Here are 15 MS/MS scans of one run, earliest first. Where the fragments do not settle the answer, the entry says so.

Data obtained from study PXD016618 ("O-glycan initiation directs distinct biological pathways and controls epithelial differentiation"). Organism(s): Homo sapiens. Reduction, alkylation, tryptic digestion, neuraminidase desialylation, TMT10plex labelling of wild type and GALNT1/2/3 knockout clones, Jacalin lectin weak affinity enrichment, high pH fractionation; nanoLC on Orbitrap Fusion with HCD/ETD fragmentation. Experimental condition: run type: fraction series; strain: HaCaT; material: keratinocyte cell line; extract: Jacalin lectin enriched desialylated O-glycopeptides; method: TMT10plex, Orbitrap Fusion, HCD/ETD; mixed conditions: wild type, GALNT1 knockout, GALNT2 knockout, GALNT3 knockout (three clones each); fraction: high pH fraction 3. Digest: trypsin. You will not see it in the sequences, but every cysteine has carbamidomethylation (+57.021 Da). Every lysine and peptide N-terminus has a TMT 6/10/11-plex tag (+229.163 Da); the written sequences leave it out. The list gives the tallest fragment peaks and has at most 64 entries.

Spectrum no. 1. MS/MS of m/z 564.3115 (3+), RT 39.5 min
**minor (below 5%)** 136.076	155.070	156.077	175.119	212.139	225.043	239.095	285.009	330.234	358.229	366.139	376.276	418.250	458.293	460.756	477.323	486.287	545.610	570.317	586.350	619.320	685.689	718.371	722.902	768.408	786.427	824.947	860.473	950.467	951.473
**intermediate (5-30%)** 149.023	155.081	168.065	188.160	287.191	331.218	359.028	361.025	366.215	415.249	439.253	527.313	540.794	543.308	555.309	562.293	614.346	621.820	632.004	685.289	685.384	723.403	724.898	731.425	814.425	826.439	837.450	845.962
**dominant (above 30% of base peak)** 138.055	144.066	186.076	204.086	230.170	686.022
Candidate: GAGAGAAEPGPPRTPR (prob. 90%)
Annotation: 230.170 tag ion, 814.425 b(8), 439.253 y(8) 2+, 543.308 b(5), 614.346 b(6), 685.384 b(7), 287.191 b(1), 845.962 prec 2+, 415.249 b(3), 586.350 a(6), 175.119 y(1), 358.229 b(2), 486.287 b(4), 330.234 a(2), 458.293 a(4), 786.427 a(8), 860.473 y(8)-NH3

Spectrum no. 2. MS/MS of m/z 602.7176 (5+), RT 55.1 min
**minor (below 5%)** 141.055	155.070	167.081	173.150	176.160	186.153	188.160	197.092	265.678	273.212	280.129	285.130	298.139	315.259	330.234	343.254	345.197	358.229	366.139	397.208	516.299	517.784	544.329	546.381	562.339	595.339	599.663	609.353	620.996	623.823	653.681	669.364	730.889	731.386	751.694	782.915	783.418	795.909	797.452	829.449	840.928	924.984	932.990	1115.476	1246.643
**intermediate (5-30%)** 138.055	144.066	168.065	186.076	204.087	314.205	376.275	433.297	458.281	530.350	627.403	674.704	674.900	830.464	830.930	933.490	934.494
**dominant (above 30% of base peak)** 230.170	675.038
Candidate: DLHHSN[Deamidated]GEEKAQSM[Oxidation]ETLPPGK (prob. 75%) / DLHHSNGEEKAQ[Deamidated]SM[Oxidation]ETLPPGK (prob. 5%) / anything else (prob. 20%)
Annotation, taking the likeliest candidate: 230.170 tag ion, 627.403 y(4), 458.281 b(2), 530.350 y(3), 433.297 y(2), 376.275 y(1), 314.205 y(4) 2+, 345.197 b(1), 265.678 y(3) 2+, 595.339 b(3)

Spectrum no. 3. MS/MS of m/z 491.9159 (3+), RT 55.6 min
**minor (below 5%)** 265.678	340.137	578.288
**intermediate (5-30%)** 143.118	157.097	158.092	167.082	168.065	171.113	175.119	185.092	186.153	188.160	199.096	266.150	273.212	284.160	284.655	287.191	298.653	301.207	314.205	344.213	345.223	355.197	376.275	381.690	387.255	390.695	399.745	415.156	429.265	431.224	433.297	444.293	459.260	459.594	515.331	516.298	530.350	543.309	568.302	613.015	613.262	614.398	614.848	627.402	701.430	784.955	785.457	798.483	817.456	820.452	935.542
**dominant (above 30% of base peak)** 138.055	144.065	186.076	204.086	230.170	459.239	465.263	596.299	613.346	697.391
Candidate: GGDHPS[Phospho]VAVGIR (prob. 90%)
Annotation: 459.239 b(3), 230.170 tag ion, 596.299 b(4), 515.331 y(5), 175.119 y(1), 381.690 b(6)-H3PO4 2+, 614.398 y(6), 568.302 a(4), 431.224 b(7)-H3PO4 2+, 298.653 b(4) 2+, 459.594 prec-H3PO4 3+ 13C, 158.092 y(1)-NH3, 444.293 y(4), 345.223 y(3), 459.260 prec-H3PO4 3+, 287.191 b(1), 344.213 b(2), 578.288 b(4)-H2O

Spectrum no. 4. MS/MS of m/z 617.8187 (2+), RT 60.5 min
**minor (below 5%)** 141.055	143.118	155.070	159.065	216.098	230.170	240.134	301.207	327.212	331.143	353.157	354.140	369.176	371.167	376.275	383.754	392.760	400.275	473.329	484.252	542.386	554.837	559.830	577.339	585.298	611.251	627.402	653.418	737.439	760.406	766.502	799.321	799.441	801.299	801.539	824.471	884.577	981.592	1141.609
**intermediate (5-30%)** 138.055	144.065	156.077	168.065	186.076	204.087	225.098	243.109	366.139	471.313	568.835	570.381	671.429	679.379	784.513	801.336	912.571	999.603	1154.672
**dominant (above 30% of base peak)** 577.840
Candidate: AVAVT[Phospho]LQSH (prob. 90%)
Annotation: 156.077 y(1), 243.109 y(2), 570.381 b(4), 225.098 y(2)-H2O, 471.313 b(3), 568.835 prec-H3PO4 2+, 766.502 b(6)-H3PO4, 653.418 b(5)-H3PO4, 400.275 b(2), 230.170 tag ion, 301.207 b(1), 354.140 y(3)-NH3, 371.167 y(3), 353.157 y(3)-H2O, 484.252 y(4), 981.592 b(8)-H3PO4, 542.386 a(4)

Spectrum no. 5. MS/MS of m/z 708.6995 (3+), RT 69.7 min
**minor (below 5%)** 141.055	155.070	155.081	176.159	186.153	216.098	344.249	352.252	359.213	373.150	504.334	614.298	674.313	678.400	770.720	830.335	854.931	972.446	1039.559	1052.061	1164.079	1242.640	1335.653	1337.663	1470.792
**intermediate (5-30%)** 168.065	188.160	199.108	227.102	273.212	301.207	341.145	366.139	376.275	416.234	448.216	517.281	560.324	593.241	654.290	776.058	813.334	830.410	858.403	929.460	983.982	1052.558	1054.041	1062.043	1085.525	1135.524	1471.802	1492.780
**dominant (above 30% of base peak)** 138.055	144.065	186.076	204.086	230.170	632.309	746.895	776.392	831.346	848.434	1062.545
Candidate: ADTDPENLPEISSQK with a sodium ion in place of a proton (+21.982 Da) (unlocalised) (prob. 90%)
Annotation: 632.309 b(4), 1062.545 prec 2+, 230.170 tag ion, 746.895 y(11) 2+, 416.234 b(2), 830.410 a(6), 1492.780 y(11), 301.207 b(1), 376.275 y(1), 273.212 a(1), 1085.525 b(8), 341.145 PEN internal, 858.403 b(6), 517.281 b(3), 1039.559 y(7), 972.446 b(7), 854.931 y(13) 2+, 678.400 y(4), 614.298 b(4)-H2O, 504.334 y(2)

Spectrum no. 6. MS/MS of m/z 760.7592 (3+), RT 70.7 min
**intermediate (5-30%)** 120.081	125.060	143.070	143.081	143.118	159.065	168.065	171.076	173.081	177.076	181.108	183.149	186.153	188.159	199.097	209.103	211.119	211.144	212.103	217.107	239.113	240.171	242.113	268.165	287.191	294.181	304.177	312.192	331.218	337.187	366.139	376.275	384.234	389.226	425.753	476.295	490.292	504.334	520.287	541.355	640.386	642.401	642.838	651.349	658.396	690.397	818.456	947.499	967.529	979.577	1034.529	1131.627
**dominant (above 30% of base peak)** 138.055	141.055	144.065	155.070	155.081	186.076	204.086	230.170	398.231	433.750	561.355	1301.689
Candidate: TP[Oxidation]LTHALPGLSEQEGQK (prob. 40%) / TPLTH[Oxidation]ALPGLSEQEGQK (prob. 10%) / anything else (prob. 50%)
Annotation, taking the likeliest candidate: 230.170 tag ion, 433.750 b(6) 2+, 561.355 y(3), 398.231 b(5) 2+, 1301.689 y(10), 651.349 y(10) 2+, 376.275 y(1), 490.292 b(7) 2+, 658.396 b(4), 640.386 b(4)-H2O, 690.397 y(4), 1034.529 y(7), 979.577 b(7), 389.226 b(5)-H2O 2+, 331.218 b(1), 268.165 LPG internal, 504.334 y(2), 642.838 y(10)-NH3 2+, 818.456 y(5), 947.499 y(6), 337.187 y(4)-NH3 2+

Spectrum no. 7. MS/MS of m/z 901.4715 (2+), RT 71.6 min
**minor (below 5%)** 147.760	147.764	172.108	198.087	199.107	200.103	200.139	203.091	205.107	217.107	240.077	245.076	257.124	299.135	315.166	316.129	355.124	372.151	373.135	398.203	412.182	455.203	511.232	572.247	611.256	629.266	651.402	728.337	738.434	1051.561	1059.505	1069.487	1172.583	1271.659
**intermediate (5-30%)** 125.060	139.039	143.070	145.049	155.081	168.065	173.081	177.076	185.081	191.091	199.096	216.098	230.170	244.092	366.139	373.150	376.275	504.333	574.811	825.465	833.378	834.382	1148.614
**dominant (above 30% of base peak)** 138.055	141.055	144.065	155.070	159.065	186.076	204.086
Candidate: VASS[Phospho]PPESSFQK (prob. 55%) / VAS[Phospho]SPPESSFQK (prob. 5%) / anything else (prob. 40%)
Annotation, taking the likeliest candidate: 574.811 y(8) 2+, 1148.614 y(8), 230.170 tag ion, 504.333 y(2), 376.275 y(1), 825.465 y(5), 738.434 y(4), 1051.561 y(7), 728.337 y(11)-H2O 2+, 651.402 y(3)

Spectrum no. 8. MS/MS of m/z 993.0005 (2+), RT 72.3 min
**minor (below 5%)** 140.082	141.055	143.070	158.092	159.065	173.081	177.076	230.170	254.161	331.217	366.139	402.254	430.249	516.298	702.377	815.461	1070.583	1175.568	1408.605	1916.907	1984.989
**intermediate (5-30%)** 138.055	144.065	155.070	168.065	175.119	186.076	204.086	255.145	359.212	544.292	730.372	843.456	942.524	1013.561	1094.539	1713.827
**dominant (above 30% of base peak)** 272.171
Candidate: EANWLVAGP[Oxidation]GAETGDPR (prob. 65%) / anything else (prob. 35%)
Annotation: 272.171 y(2), 175.119 y(1), 1713.827 b(15), 843.456 b(5), 730.372 b(4), 942.524 b(6), 544.292 b(3), 1013.561 b(7), 255.145 y(2)-NH3, 359.212 b(1), 702.377 a(4), 1984.989 prec, 254.161 y(2)-H2O, 430.249 b(2), 230.170 tag ion, 1070.583 b(8), 158.092 y(1)-NH3, 331.217 a(1), 815.461 a(5), 516.298 a(3), 402.254 a(2)

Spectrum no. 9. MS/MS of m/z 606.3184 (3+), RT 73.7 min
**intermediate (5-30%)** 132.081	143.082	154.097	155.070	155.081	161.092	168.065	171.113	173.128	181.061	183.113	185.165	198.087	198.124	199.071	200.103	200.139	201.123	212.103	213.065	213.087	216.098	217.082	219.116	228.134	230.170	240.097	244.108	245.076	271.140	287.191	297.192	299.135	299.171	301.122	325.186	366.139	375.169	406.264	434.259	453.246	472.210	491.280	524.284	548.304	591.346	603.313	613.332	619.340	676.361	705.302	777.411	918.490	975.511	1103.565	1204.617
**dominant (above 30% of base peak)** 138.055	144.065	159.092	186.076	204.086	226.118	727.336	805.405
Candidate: GFGGAGELGQTPQVQAA (prob. 99%)
Annotation: 805.405 b(7), 548.304 b(4), 143.082 y(2)-H2O, 230.170 tag ion, 676.361 b(6), 1103.565 b(10), 271.140 y(3)-H2O, 434.259 b(2), 613.332 y(6), 619.340 b(5), 1204.617 b(11), 918.490 b(8), 406.264 a(2), 491.280 b(3), 287.191 b(1), 591.346 a(5), 777.411 a(7), 161.092 y(2), 975.511 b(9)

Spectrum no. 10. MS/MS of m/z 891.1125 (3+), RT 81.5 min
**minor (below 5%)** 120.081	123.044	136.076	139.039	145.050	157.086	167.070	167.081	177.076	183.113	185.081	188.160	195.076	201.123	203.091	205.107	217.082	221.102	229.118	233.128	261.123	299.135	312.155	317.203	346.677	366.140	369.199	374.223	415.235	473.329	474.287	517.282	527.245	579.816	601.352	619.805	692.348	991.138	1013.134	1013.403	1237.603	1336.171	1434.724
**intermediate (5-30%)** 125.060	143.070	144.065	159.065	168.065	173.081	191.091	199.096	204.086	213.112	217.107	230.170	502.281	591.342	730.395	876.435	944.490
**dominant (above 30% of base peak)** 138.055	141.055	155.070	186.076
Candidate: SGQVEVN[Deamidated]ITEFPYTPSPPEHGR (prob. 75%) / anything else (prob. 25%)
Annotation: 230.170 tag ion, 730.395 b(5), 502.281 b(3), 944.490 b(7), 876.435 y(8), 1237.603 y(11), 601.352 b(4), 474.287 a(3), 1336.171 prec 2+, 120.081 imm(F), 346.677 y(6) 2+, 136.076 imm(Y), 317.203 b(1), 692.348 y(6), 374.223 b(2), 369.199 y(3), 1434.724 b(11)

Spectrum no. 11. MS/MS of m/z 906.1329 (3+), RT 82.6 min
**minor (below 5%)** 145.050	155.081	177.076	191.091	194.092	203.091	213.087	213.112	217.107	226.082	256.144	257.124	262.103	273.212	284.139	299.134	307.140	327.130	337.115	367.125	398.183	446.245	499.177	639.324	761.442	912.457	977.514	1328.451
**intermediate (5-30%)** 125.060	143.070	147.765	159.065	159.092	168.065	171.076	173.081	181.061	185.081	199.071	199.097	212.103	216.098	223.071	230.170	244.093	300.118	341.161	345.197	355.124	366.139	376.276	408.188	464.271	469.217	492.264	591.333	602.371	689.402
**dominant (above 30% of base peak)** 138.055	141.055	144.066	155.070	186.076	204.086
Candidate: DFVVASETSDCVVSSTLSPEK via the M+1 peak (prob. 75%) / anything else (prob. 25%)
Annotation: 345.197 b(1), 602.371 y(3), 230.170 tag ion, 492.264 b(2), 689.402 y(4), 591.333 b(3), 376.276 y(1), 464.271 a(2), 977.514 b(7), 761.442 b(5)

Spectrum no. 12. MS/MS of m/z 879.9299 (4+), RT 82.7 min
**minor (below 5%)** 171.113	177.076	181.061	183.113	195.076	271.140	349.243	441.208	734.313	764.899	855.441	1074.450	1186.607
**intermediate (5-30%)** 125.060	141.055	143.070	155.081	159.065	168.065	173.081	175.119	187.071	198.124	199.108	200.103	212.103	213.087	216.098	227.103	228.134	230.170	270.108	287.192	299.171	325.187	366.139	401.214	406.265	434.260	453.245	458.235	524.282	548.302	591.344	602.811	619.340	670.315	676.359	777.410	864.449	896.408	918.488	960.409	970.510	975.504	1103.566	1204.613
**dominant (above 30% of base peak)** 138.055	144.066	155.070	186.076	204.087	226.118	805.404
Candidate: GFGGAGELGQTPQVQAALSVSQENPEM[Oxidation]EGPER via the M+1 peak (prob. 98%)
Annotation: 805.404 b(7), 458.235 y(4), 230.170 tag ion, 1204.613 b(11), 325.187 PQV internal, 619.340 b(5), 918.488 b(8), 175.119 y(1), 453.245 PQVQ internal, 676.359 b(6), 1103.566 b(10), 548.302 b(4), 960.409 y(8), 434.260 b(2), 975.504 b(9), 287.192 b(1), 591.344 a(5), 401.214 y(3), 777.410 a(7), 896.408 y(8)-CH4SO, 406.265 a(2), 524.282 PQVQA internal, 299.171 LGQ internal, 670.315 y(6)-CH4SO, 271.140 QAA internal, 1186.607 b(11)-H2O, 1074.450 y(9), 441.208 y(4)-NH3, 734.313 y(6)

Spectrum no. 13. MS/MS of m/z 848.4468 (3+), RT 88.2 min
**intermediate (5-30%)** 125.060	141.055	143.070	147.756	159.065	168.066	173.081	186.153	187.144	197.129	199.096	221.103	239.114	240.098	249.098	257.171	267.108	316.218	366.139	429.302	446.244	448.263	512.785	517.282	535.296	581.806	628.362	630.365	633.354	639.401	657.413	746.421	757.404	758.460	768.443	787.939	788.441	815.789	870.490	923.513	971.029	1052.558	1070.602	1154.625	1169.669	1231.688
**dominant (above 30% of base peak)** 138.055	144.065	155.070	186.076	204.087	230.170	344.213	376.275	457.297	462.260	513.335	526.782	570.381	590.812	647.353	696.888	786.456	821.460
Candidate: NLLSEHEQLVVT[Phospho]LEDHK via the M+1 peak (prob. 99%)
Annotation: 590.812 b(8) 2+, 230.170 tag ion, 647.353 b(9) 2+, 786.456 b(5), 513.335 y(2), 344.213 b(1), 457.297 b(2), 526.782 b(7) 2+, 570.381 b(3), 696.888 b(10) 2+, 462.260 b(6) 2+, 376.275 y(1), 757.404 y(4), 657.413 b(4), 429.302 a(2), 788.441 b(12)-H3PO4 2+ 13C, 746.421 b(11) 2+, 267.108 EH internal, 787.939 b(12)-H3PO4 2+, 870.490 y(5), 628.362 y(3), 639.401 b(4)-H2O, 249.098 EH-H2O internal, 768.443 b(5)-H2O, 758.460 a(5), 316.218 a(1), 923.513 b(6), 581.806 b(8)-H2O 2+, 257.171 y(2) 2+, 1052.558 b(7), 239.114 EH-CO internal

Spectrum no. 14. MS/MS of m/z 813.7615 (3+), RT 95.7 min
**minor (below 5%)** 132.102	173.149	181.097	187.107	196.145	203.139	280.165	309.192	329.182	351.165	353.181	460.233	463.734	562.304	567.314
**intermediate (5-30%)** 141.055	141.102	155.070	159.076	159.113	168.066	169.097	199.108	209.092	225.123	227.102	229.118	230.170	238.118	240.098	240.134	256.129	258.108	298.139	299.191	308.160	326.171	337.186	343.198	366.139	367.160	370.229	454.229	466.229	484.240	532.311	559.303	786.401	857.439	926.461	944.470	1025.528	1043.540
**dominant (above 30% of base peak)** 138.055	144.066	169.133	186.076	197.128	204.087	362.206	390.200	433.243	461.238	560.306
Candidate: CAVPEASVPASVEPVEQLGSAL (prob. 90%)
Annotation: 560.306 b(3), 461.238 b(2), 390.200 b(1), 433.243 a(2), 362.206 a(1), 230.170 tag ion, 238.118 PAS-H2O internal, 532.311 a(3), 1043.540 b(8), 326.171 VPE internal, 926.461 b(7)-H2O, 454.229 PVEQ internal, 256.129 PAS internal, 944.470 b(7), 484.240 PEASV internal, 1025.528 b(8)-H2O, 786.401 b(5), 298.139 PEA internal, 857.439 b(6), 308.160 VPE-H2O internal, 132.102 y(1), 329.182 y(4)-H2O, 203.139 y(2), 567.314 PVEQL internal

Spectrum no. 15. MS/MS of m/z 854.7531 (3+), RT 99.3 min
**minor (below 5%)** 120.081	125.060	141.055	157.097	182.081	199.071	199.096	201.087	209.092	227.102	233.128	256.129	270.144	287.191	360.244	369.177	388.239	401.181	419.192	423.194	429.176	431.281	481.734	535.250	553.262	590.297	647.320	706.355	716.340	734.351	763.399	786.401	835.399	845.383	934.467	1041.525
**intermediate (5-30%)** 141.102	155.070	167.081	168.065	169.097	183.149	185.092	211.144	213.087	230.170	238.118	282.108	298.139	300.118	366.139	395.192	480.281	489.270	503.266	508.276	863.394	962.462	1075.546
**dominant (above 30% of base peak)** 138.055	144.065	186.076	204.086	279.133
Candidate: unidentified